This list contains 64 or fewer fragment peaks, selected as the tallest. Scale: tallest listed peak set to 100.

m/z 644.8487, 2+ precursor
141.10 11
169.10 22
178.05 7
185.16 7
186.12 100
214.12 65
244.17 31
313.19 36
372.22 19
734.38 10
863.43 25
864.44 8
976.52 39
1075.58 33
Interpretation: NVVLEQSFGAPK (prob. 0.99)
Molecular formula: C58H93N15O18 | Theoretical neutral mass: 1287.6823 Da | Precursor mass error: +0.4 ppm | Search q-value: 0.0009 | Measured neutral mass: 1287.683 Da
Assigned peaks:
141.10 → internal-AP-28
169.10 → internal-AP
186.12 → a(2)
214.12 → b(2)
244.17 → y(2)
313.19 → b(3)
372.22 → y(4)
734.38 → y(7)
863.43 → y(8)
976.52 → y(9)
1075.58 → y(10)

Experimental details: Recorded for this sample: organism: Medusavirus; material: purified virus particles; extract: whole virion proteins, tryptic digest; genome: AP018495. Proteolysis: trypsin. Acquisition instrument: Q Exactive Plus.